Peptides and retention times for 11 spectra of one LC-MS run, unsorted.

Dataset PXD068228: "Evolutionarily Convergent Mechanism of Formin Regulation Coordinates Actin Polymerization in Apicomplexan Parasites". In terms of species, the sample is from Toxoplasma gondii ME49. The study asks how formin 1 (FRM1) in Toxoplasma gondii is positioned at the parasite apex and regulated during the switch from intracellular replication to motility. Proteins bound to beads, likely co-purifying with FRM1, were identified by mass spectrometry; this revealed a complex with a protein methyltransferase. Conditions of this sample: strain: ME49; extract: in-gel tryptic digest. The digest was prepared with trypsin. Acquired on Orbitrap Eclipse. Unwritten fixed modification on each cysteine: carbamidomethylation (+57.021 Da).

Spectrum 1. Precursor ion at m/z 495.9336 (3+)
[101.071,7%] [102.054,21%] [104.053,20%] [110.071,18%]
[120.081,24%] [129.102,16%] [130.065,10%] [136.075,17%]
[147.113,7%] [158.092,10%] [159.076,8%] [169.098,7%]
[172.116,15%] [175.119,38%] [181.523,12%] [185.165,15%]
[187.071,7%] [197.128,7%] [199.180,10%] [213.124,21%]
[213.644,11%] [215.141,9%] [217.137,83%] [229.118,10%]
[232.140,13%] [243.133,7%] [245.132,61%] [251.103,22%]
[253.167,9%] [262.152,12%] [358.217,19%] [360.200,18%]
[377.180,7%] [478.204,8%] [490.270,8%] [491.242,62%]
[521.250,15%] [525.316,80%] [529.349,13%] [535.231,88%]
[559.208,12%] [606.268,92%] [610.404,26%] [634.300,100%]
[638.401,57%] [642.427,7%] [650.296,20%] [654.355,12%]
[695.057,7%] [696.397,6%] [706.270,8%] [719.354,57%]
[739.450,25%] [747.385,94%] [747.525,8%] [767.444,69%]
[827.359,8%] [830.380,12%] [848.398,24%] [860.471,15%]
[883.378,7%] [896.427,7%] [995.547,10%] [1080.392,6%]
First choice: LRSPALELDMQGR
Match confidence: 0.99
Interpreted peaks:
m/z 606.268: y5
m/z 525.316: b5
m/z 767.444: b7
m/z 491.242: y4
m/z 719.354: y6
m/z 638.401: b6
m/z 175.119: y1
m/z 610.404: a6
m/z 739.450: a7
m/z 848.398: y7
m/z 102.054: imm. E
m/z 104.053: imm. M
m/z 360.200: y3
m/z 232.140: y2
m/z 830.380: y7-18
m/z 995.547: b9
m/z 158.092: y1-17
m/z 253.167: b2-17
m/z 101.071: imm. Q
Likely interfering peptide: MLIVGGMDR (2+), giving b2 245.132, b3 358.217, y5 535.231, y6 634.300, y7 747.385, y8 860.471
Eluted at 54.5 min

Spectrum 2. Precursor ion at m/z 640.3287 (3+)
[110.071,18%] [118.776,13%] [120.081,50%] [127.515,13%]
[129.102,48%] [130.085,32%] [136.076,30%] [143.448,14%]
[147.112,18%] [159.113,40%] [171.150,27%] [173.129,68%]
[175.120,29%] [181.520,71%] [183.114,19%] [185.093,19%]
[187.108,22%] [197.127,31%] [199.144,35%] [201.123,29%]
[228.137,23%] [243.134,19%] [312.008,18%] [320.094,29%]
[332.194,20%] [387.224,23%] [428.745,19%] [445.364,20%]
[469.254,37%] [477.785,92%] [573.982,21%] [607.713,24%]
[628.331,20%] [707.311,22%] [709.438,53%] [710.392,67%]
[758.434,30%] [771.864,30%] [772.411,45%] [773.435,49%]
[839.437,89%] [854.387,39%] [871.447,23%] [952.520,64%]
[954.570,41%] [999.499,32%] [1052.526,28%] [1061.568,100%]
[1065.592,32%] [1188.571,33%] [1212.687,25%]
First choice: TTQM[Oxidation]TQFLIEAGLHQGK
Match confidence: 0.99
Interpreted peaks:
m/z 839.437: y8
m/z 710.392: y7
m/z 952.520: y9
m/z 120.081: imm. F
m/z 129.102: y1-18
m/z 854.387: b7
m/z 469.254: y4
m/z 1065.592: y10
m/z 130.085: y1-17
m/z 1212.687: y11
m/z 707.311: b6
m/z 187.108: y2-17
m/z 332.194: y3
m/z 185.093: b2-18
m/z 110.071: imm. H
m/z 147.112: y1
Eluted at 62.3 min

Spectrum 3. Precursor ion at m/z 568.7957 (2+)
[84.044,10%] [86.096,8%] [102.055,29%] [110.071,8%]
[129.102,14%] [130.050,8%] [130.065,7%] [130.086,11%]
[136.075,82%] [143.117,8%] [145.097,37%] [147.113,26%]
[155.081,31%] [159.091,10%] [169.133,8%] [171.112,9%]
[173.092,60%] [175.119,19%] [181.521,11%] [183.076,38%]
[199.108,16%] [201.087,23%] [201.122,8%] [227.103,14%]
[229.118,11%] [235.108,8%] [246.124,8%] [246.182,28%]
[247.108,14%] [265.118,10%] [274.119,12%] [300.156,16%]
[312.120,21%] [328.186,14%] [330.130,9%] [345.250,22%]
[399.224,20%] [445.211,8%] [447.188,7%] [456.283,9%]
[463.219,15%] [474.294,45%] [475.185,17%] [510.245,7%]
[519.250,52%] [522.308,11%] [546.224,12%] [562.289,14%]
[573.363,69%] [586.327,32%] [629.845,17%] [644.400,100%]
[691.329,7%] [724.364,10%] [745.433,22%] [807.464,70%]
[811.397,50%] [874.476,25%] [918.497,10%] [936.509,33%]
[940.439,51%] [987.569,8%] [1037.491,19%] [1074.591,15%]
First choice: EAEYAVEVVK
Match confidence: 0.99
Interpreted peaks:
m/z 644.400: y6
m/z 136.075: imm. Y
m/z 807.464: y7
m/z 573.363: y5
m/z 173.092: a2
m/z 474.294: y4
m/z 183.076: b2-18
m/z 936.509: y8
m/z 102.055: a1
m/z 246.182: y2
m/z 147.113: y1
m/z 201.087: b2
m/z 345.250: y3
m/z 312.120: b3-18
m/z 399.224: int(AVEV)
m/z 475.185: b4-18
m/z 300.156: int(AVE)
m/z 463.219: int(EYAV)
m/z 129.102: y1-18
m/z 328.186: int(VEV)
m/z 546.224: b5-18
m/z 229.118: int(VE)
m/z 130.086: y1-17
m/z 918.497: y8-18
m/z 84.044: imm. E-18
m/z 330.130: b3
m/z 171.112: int(AV)
m/z 456.283: y4-18
m/z 143.117: int(AV-28)
m/z 235.108: int(YA)
m/z 201.122: int(VE-28)
Eluted at 42.6 min

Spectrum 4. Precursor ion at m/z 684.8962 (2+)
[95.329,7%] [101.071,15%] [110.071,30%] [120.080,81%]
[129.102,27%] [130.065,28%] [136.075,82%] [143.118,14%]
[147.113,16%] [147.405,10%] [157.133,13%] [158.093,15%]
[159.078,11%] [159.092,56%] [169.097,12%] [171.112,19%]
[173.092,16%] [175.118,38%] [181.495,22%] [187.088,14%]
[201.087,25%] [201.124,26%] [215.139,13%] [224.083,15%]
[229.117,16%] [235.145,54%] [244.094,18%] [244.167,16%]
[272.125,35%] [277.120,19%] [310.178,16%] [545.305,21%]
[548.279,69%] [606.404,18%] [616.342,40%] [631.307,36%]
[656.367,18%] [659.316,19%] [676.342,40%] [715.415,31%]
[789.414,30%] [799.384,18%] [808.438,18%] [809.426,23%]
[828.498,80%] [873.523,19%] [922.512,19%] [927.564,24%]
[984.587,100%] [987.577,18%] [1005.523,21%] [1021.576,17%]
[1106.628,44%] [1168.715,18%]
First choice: AEALGVLVAVEAAR
Match confidence: 0.99
Interpreted peaks:
m/z 984.587: y10
m/z 828.498: y8
m/z 616.342: y6
m/z 175.118: y1
m/z 272.125: b3
m/z 715.415: y7
m/z 201.087: b2
m/z 927.564: y9
m/z 545.305: y5
m/z 1168.715: y12
m/z 173.092: a2
m/z 158.093: y1-17
Eluted at 85.0 min

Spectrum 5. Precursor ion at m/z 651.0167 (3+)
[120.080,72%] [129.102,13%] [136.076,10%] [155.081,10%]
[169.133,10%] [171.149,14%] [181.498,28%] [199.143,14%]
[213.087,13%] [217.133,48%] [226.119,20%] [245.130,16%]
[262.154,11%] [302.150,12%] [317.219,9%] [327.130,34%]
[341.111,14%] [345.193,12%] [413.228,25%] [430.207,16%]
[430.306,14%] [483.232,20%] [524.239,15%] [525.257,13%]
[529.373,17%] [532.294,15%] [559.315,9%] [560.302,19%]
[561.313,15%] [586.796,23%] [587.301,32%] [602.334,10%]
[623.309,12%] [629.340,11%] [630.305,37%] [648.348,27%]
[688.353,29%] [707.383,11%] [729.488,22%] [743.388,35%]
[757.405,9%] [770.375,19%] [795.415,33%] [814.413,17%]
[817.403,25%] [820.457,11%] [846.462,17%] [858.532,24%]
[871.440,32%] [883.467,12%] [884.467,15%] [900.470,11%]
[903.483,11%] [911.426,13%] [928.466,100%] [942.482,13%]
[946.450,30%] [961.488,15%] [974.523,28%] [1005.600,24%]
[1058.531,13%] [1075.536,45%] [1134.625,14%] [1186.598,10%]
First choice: RAANFQEEFESIVLAVK
Match confidence: 0.99
Interpreted peaks:
m/z 120.080: imm. F
m/z 946.450: b8
m/z 688.353: b6
m/z 413.228: b4
m/z 817.403: b7
m/z 1005.600: y9
m/z 858.532: y8
m/z 729.488: y7
m/z 560.302: b5
m/z 529.373: y5
m/z 430.306: y4
m/z 129.102: y1-18
m/z 317.219: y3
m/z 559.315: y10-17^2
Likely interfering peptide: VVETPVVNDILFVTEM[Oxidation]K (3+), giving b2 199.143, y4 524.239, y5 623.309, y6 770.375, y7 883.467
Eluted at 100.4 min

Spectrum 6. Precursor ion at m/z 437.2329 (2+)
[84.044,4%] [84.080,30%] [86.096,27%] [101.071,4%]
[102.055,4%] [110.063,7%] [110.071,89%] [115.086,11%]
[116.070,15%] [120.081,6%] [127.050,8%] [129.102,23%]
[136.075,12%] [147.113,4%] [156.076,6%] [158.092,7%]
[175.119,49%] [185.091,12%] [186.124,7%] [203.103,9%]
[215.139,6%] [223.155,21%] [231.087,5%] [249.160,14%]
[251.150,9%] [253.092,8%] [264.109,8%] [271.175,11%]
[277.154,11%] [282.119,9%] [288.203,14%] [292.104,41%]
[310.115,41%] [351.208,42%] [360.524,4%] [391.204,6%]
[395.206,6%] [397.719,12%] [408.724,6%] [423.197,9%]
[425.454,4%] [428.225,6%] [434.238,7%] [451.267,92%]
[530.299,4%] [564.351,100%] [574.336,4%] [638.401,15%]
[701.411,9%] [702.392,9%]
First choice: GDHIYIR
Match confidence: 0.99
Interpreted peaks:
m/z 564.351: y4
m/z 451.267: y3
m/z 110.071: imm. H
m/z 175.119: y1
m/z 351.208: y5^2
m/z 310.115: b3
m/z 292.104: b3-18
m/z 86.096: imm. L/I
m/z 223.155: int(HI-28)
m/z 249.160: int(IY-28)
m/z 288.203: y2
m/z 136.075: imm. Y
m/z 271.175: y2-17
m/z 277.154: int(IY)
m/z 423.197: b4
m/z 701.411: y5
m/z 282.119: a3
m/z 251.150: int(HI)
m/z 253.092: int(DH)
m/z 434.238: y3-17
m/z 158.092: y1-17
m/z 395.206: a4
m/z 408.724: y6^2
m/z 428.225: prec-18^2
Eluted at 16.7 min

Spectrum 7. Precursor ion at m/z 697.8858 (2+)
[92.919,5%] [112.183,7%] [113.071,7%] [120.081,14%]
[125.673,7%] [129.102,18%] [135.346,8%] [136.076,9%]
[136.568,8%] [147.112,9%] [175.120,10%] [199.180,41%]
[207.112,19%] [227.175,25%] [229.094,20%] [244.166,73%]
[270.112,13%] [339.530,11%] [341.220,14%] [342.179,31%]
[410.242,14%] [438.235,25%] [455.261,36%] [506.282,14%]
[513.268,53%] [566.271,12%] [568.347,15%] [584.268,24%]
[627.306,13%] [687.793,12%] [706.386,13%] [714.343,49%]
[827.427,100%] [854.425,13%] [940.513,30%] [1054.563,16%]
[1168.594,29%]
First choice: ILNNILSNPGDPK
Match confidence: 0.99
Interpreted peaks:
m/z 827.427: y8
m/z 244.166: y2
m/z 513.268: y5
m/z 714.343: y7
m/z 199.180: a2
m/z 455.261: b4
m/z 342.179: int(LNN)
m/z 940.513: y9
m/z 1168.594: y11
m/z 438.235: b4-17
m/z 227.175: b2
m/z 229.094: int(NN)
m/z 129.102: y1-18
m/z 1054.563: y10
m/z 568.347: b5
m/z 341.220: b3
m/z 627.306: y6
m/z 147.112: y1
Eluted at 62.6 min

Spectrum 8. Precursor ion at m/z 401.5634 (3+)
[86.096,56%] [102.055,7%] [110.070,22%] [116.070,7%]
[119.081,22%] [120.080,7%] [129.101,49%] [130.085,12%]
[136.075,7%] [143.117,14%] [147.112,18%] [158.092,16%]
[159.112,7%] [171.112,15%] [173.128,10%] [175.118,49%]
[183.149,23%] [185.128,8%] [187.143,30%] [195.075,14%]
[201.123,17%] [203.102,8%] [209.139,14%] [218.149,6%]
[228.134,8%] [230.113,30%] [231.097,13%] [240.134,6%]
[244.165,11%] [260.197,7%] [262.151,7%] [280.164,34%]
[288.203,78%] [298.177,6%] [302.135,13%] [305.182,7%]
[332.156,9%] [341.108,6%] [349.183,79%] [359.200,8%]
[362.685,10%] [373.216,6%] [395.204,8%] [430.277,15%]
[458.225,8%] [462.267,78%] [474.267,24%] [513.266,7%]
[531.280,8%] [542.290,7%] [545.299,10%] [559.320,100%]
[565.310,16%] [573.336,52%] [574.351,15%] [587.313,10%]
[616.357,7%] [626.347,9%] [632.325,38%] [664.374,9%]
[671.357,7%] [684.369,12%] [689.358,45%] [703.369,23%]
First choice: IKTEATPLSSR
Match confidence: 0.99
Interpreted peaks:
m/z 559.320: y5
m/z 349.183: y3
m/z 462.267: y4
m/z 86.096: imm. L/I
m/z 175.118: y1
m/z 280.164: y5^2
m/z 158.092: y1-17
m/z 302.135: int(TEA)
m/z 545.299: y10^2
m/z 626.347: b6-18
m/z 332.156: y3-17
m/z 262.151: y2
m/z 102.055: imm. E
m/z 542.290: y5-17
m/z 298.177: int(PLS)
Eluted at 17.8 min

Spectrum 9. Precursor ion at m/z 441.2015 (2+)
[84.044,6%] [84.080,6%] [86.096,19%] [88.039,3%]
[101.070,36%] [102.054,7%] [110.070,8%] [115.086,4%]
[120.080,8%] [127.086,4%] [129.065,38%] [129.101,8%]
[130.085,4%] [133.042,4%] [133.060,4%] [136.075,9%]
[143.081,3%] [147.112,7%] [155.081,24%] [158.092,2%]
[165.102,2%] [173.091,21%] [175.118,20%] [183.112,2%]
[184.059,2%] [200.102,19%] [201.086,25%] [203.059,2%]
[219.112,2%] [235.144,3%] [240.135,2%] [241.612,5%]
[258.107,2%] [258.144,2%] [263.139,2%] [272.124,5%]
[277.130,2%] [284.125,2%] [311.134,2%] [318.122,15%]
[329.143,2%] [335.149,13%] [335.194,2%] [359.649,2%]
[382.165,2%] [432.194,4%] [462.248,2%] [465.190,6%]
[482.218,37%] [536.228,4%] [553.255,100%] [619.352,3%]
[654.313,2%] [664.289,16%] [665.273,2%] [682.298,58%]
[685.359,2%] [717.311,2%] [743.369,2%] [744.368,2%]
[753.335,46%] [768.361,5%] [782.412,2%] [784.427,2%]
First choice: GAAEAFCR
Match confidence: 0.99
Interpreted peaks:
m/z 553.255: y4
m/z 682.298: y5
m/z 753.335: y6
m/z 129.065: b2
m/z 482.218: y3
m/z 101.070: a2
m/z 201.086: int(AE)
m/z 173.091: int(AE-28)
m/z 175.118: y1
m/z 200.102: b3
m/z 664.289: y5-18
m/z 318.122: y2-17
m/z 335.149: y2
m/z 120.080: imm. F
m/z 102.054: imm. E
m/z 465.190: y3-17
m/z 84.044: imm. E-18
m/z 272.124: int(AAE)
m/z 536.228: y4-17
m/z 133.042: imm. C(cam)
m/z 115.086: int(AA-28)
m/z 432.194: prec-18^2
m/z 143.081: int(AA)
m/z 158.092: y1-17
m/z 311.134: b4-18
m/z 277.130: y4^2
m/z 329.143: b4
m/z 219.112: int(AF)
m/z 382.165: b5-18
m/z 665.273: y5-17
Eluted at 17.2 min

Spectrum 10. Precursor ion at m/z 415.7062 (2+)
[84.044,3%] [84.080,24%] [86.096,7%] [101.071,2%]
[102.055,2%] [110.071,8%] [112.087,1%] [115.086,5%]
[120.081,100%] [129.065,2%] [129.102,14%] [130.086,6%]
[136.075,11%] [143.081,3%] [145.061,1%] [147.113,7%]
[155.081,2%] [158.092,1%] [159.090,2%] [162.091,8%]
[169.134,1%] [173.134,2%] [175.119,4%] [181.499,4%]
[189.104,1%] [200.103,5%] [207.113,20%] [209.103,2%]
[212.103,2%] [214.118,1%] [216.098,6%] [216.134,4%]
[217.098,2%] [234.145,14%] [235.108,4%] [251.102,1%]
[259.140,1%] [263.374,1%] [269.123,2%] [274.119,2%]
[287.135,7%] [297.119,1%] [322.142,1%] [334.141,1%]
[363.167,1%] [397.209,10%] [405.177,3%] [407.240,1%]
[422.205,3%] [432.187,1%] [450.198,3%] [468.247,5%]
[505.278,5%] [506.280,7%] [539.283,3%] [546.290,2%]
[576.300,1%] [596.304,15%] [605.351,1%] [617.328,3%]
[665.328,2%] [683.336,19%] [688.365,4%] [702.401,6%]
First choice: FSGAAYSK
Match confidence: 0.99
Interpreted peaks:
m/z 120.081: imm. F
m/z 84.080: imm. K-17
m/z 207.113: a2
m/z 683.336: y7
m/z 596.304: y6
m/z 234.145: y2
m/z 129.102: y1-18
m/z 136.075: imm. Y
m/z 397.209: y3
m/z 147.113: y1
m/z 287.135: int(SGAA)
m/z 216.098: int(SGA)
m/z 130.086: y1-17
m/z 468.247: y4
m/z 200.103: int(GAA)
m/z 115.086: int(AA-28)
m/z 216.134: y2-18
m/z 235.108: b2
m/z 143.081: int(AA)
m/z 539.283: y5
m/z 101.071: int(GA-28)
m/z 129.065: int(GA)
m/z 274.119: b3-18
m/z 665.328: y7-18
m/z 217.098: b2-18
m/z 145.061: int(SG)
m/z 363.167: b4
m/z 251.102: int(YS)
m/z 322.142: int(AYS)
Eluted at 15.0 min

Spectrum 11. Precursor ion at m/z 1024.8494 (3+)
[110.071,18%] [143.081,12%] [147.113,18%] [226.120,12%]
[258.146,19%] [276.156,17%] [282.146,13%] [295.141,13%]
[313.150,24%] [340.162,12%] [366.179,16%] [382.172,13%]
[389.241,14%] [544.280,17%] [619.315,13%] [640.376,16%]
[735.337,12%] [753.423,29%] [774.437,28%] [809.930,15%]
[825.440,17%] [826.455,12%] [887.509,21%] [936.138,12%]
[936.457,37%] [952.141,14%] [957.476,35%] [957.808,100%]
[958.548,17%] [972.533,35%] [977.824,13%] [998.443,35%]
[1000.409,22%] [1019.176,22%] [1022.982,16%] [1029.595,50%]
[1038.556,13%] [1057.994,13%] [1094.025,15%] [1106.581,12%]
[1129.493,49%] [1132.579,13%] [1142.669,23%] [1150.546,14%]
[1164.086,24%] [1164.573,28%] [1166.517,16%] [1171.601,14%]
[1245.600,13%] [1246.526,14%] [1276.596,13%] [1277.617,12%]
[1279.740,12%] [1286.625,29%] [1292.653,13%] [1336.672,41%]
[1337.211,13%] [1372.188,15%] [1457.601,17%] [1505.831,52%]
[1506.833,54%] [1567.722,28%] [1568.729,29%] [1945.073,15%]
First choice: AASTASGSVEHMPQNVPEHLAALGTNLLEK
Match confidence: 0.99
Interpreted peaks:
m/z 1506.833: y14 M+1
m/z 1505.831: y14
m/z 1029.595: y10
m/z 1129.493: b12
m/z 972.533: y18^2
m/z 998.443: b11
m/z 753.423: y14^2
m/z 1568.729: b16 M+1
m/z 774.437: y7
m/z 1567.722: b16
m/z 313.150: b4-18
m/z 1142.669: y11
m/z 1019.176: prec-17^3
m/z 887.509: y8
m/z 258.146: y2-18
m/z 147.113: y1
m/z 110.071: imm. H
m/z 276.156: y2
m/z 958.548: y9
m/z 640.376: y12^2
m/z 366.179: int(VEH)
m/z 389.241: y3
m/z 1292.653: y24^2
m/z 619.315: int(PEHLAA)
m/z 1057.994: b21^2
m/z 226.120: int(PQ)
m/z 340.162: int(PQN)
m/z 1106.581: y20^2
m/z 1277.617: b26-17^2
m/z 143.081: b2
m/z 1279.740: y12
Eluted at 84.1 min